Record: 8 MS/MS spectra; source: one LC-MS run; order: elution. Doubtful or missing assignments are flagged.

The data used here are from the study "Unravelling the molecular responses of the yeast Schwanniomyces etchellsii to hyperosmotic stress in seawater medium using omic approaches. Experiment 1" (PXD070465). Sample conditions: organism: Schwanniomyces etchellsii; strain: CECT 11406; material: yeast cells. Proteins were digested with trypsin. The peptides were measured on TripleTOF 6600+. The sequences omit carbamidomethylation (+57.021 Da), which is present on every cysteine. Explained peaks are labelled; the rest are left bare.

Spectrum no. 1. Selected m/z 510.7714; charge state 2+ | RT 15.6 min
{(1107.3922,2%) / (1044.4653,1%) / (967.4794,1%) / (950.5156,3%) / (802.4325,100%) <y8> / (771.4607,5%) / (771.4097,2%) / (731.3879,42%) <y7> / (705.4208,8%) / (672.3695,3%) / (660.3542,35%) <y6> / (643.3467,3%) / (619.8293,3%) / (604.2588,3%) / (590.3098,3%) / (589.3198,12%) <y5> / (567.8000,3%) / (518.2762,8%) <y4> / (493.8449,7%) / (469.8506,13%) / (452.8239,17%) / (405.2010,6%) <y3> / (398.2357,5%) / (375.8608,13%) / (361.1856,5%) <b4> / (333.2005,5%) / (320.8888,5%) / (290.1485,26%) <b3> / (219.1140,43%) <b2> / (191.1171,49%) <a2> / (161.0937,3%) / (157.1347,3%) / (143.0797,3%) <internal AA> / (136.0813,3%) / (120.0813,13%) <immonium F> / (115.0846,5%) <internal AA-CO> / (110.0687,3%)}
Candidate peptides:
  AFAAAALEEK (very strong)
Theoretical neutral mass: 1019.5288 Da | Precursor error: -0.5 ppm | Bond coverage: 6 of 9 | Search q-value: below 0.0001 | Precursor neutral mass: 1019.528 Da

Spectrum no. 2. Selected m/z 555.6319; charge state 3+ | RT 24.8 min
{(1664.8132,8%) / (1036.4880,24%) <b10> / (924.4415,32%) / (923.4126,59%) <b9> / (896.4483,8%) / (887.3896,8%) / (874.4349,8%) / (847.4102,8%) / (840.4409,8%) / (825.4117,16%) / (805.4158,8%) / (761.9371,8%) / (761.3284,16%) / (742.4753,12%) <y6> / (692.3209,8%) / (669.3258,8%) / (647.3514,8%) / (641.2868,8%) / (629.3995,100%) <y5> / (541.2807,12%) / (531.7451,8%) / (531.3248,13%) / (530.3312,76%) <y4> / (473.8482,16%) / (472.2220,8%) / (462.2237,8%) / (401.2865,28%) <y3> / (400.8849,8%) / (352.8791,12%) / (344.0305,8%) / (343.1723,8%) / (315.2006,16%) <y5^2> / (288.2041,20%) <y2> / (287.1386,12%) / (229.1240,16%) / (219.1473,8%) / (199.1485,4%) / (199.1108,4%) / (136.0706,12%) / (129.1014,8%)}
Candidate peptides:
  GSSVEKGDYIVELIR (strong)
Theoretical neutral mass: 1663.8781 Da | Precursor error: -2.5 ppm | Bond coverage: 5 of 14 | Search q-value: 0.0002 | Precursor neutral mass: 1663.874 Da

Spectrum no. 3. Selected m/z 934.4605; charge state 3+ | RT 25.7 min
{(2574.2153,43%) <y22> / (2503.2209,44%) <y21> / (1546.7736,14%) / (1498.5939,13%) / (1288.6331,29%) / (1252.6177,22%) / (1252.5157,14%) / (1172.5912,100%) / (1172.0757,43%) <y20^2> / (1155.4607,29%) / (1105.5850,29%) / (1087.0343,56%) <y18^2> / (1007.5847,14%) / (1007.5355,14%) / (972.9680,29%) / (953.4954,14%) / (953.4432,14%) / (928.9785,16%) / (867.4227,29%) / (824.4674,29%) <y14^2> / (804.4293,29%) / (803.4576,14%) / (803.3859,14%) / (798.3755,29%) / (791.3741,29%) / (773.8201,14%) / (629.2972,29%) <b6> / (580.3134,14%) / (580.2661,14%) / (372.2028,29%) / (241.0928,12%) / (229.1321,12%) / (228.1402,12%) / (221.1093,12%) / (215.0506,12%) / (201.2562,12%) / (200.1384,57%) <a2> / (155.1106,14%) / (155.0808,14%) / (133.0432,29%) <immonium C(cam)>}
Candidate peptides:
  NIACGLCYSDIHTLQGNWAPLNRK (weak)
Precursor neutral mass: 2800.360 Da

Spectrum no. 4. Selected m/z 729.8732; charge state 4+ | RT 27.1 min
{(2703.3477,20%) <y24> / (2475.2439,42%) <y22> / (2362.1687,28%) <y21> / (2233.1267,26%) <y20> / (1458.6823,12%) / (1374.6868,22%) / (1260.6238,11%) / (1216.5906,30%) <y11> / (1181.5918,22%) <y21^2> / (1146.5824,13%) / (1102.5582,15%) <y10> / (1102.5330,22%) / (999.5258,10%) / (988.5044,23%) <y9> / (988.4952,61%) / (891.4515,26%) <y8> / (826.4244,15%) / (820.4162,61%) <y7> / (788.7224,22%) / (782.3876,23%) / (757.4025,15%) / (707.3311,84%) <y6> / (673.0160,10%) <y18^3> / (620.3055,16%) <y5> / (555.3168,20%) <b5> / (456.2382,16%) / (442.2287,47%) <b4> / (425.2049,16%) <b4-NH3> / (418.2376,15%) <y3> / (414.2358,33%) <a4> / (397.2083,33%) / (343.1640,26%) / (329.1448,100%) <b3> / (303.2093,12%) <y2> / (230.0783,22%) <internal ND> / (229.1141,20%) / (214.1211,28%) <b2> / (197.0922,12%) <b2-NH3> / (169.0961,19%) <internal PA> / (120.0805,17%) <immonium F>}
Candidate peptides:
  VNDLIETDAKVNQFLNNPALSSDDRK (very strong)
Theoretical neutral mass: 2915.4625 Da | Precursor error: +0.4 ppm | Bond coverage: 15 of 25 | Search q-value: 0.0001 | Precursor neutral mass: 2915.464 Da

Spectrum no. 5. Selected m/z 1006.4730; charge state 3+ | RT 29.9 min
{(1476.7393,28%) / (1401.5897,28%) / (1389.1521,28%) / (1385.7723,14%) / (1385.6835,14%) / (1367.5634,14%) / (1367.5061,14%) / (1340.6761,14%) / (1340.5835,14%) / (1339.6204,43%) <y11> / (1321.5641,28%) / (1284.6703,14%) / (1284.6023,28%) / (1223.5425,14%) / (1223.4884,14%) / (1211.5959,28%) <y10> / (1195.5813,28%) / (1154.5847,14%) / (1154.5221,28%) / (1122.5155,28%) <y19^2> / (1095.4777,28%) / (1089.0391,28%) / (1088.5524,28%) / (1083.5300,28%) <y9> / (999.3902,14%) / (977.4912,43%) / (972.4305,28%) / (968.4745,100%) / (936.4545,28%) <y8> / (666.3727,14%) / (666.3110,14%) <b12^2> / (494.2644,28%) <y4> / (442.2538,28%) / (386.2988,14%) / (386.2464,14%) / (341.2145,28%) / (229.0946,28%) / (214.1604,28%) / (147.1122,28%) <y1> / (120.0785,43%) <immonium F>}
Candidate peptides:
  DISENKSLEDSLFAEQQFFASHPSYK (strong)
Theoretical neutral mass: 3016.4090 Da | Precursor error: -3.9 ppm | Bond coverage: 8 of 25 | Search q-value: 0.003 | Precursor neutral mass: 3016.397 Da

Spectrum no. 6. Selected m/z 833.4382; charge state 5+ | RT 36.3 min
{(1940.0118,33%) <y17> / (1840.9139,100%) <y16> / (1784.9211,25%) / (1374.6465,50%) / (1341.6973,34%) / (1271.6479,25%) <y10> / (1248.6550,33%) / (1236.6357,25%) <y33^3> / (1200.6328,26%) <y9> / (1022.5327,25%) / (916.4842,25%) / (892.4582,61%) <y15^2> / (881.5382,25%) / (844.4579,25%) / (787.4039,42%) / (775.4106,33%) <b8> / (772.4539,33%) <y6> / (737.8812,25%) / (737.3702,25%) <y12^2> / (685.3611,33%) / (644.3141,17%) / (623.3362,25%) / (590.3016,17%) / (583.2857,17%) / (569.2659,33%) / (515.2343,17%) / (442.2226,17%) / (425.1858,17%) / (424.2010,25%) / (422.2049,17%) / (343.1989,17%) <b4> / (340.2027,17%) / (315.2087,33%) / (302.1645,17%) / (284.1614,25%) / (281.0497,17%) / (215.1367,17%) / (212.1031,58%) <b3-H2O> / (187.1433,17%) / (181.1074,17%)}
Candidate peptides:
  ATGILSTMPIDENVKVPWGTIVGPNVMAAYHQHILSFR (strong)
Theoretical neutral mass: 4162.1496 Da | Precursor error: +1.2 ppm | Bond coverage: 10 of 37 | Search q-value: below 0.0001 | Precursor neutral mass: 4162.155 Da

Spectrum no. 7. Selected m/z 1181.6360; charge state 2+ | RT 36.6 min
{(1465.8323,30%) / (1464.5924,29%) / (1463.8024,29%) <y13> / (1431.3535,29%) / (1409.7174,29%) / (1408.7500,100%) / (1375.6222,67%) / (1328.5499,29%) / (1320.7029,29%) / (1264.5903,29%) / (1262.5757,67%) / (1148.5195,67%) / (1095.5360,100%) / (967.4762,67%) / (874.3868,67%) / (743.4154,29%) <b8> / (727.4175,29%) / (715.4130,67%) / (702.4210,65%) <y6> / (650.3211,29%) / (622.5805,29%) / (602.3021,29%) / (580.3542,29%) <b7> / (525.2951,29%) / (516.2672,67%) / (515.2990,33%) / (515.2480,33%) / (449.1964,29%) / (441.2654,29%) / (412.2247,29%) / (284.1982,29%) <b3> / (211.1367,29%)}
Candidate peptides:
  LLGAAPGYVGYEEGGILTEALIR (weak)
Precursor neutral mass: 2361.257 Da

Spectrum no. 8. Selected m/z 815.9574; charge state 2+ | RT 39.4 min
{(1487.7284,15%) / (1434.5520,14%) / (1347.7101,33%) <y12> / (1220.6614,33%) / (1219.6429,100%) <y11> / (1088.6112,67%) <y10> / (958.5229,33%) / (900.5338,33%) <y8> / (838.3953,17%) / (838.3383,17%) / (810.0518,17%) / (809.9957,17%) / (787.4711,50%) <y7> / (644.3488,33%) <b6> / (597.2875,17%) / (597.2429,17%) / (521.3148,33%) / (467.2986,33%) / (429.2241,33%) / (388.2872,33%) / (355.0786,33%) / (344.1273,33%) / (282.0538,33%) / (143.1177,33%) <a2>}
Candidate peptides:
  GILQMTSLVEEIGLK (strong)
Theoretical neutral mass: 1629.9011 Da | Precursor error: -0.5 ppm | Bond coverage: 6 of 14 | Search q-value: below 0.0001 | Precursor neutral mass: 1629.900 Da